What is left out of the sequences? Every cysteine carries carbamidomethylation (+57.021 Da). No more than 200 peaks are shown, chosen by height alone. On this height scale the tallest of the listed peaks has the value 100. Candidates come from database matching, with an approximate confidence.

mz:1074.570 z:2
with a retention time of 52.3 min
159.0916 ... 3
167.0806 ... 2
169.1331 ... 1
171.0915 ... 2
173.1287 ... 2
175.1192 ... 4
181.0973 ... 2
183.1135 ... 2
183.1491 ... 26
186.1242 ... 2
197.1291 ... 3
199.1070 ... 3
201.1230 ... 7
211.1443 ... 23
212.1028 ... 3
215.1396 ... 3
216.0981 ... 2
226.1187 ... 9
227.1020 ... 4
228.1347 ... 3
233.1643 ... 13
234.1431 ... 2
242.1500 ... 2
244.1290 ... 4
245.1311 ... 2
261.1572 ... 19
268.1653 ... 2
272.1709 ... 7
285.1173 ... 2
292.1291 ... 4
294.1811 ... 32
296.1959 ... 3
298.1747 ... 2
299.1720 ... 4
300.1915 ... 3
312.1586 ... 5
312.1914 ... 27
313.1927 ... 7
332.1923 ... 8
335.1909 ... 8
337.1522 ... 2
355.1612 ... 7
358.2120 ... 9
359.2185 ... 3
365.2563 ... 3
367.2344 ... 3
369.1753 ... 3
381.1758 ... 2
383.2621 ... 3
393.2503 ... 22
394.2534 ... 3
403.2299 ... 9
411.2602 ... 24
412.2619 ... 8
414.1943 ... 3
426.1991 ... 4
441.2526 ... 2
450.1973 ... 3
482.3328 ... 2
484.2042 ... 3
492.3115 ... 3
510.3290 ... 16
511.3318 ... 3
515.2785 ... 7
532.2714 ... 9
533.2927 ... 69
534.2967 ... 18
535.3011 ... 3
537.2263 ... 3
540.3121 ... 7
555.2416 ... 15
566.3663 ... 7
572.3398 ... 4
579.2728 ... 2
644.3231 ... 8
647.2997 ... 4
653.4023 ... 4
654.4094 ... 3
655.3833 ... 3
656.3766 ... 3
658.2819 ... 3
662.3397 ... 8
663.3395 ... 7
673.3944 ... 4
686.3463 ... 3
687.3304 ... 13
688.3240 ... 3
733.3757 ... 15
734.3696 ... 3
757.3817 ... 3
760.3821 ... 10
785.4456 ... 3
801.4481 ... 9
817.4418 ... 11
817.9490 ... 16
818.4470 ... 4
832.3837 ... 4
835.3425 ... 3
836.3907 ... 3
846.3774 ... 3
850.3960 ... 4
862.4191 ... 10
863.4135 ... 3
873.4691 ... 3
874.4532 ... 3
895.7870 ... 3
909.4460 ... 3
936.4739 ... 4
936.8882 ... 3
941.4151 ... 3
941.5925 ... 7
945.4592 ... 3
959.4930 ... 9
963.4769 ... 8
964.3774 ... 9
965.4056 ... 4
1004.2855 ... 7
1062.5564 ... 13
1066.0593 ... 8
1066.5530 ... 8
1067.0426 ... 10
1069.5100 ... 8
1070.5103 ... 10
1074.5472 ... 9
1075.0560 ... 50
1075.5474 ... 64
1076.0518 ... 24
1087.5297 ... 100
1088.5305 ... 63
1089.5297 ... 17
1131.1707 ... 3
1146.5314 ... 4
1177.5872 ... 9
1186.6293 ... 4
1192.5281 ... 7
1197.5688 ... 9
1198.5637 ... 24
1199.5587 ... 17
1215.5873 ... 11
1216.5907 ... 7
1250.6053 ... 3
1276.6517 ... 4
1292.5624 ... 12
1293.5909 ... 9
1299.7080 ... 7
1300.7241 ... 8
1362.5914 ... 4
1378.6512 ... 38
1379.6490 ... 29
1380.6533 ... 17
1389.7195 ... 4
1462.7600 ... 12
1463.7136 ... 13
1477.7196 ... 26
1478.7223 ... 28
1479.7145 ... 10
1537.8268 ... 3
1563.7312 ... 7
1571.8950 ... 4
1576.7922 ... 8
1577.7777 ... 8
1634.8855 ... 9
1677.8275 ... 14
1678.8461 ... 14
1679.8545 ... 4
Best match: LFPITVVYQPQEAEPTTSK (secure)
Modifications: none; Matched intensity: 57%; Backbone bonds with an ion: 14 of 18; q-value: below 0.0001; Source protein: Probable ATP-dependent RNA helicase DHX34 (DHX34, Q14147); Residues: 335-353
Peak annotations: 234.1431 y2 | 335.1909 y3 | 533.2927 y5 | 662.3397 y6 | 733.3757 y7 | 862.4191 y8 | 1087.5297 y10 | 1215.5873 y11 | 1378.6512 y12 | 1477.7196 y13 | 1576.7922 y14 | 1677.8275 y15 | 261.1572 b2 | 358.2120 b3 | 572.3398 b5 | 515.2785 y5-H2O | 644.3231 y6-H2O | 1069.5100 y10-H2O | 1070.5103 y10-NH3 | 1197.5688 y11-H2O | 1198.5637 y11-NH3 | 653.4023 b6-H2O | 233.1643 a2 | 1066.0593 parent-NH3(2+) | 173.1287 internal TV-CO | 181.0973 internal PT-H2O | 183.1135 internal TV-H2O | 183.1491 internal PI-CO | 197.1291 internal IT-H2O | 199.1070 internal PT | 201.1230 internal TV | 211.1443 internal PI | 215.1396 internal IT | 226.1187 internal QP | 227.1020 internal EP | 245.1311 internal FP | 292.1291 internal YQ | 294.1811 internal PIT-H2O | 300.1915 internal TVV | 312.1914 internal PIT | 337.1522 internal PQE-H2O | 355.1612 internal PQE | 411.2602 internal PITV | 426.1991 internal PQEA | 510.3290 internal PITVV | 555.2416 internal PQEAE | 673.3944 internal PITVVY | 313.1927 internal PIT+i | 359.2185 b3+i | 412.2619 internal PITV+i | 511.3318 internal PITVV+i | 534.2967 y5+i | 535.3011 y5+2i | 654.4094 b6-H2O+i | 1066.5530 parent-NH3(2+)+i | 1088.5305 y10+i | 1089.5297 y10+2i | 1199.5587 y11-NH3+i | 1216.5907 y11+i | 1379.6490 y12+i | 1380.6533 y12+2i | 1478.7223 y13+i | 1479.7145 y13+2i

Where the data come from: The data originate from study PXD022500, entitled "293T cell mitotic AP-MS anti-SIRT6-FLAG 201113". Taxonomy: Homo sapiens. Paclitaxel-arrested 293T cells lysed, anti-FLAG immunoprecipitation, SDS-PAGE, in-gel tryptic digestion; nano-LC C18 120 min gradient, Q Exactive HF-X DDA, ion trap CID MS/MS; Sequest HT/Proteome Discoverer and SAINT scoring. Experimental condition: strain: HEK293T; material: cells; treatment: paclitaxel (mitotic arrest); time: mitosis; medium: DMEM with 10% fetal bovine serum; extract: anti-FLAG immunoprecipitation, in-gel digest. Proteins were digested with trypsin. Fragmentation used: HCD.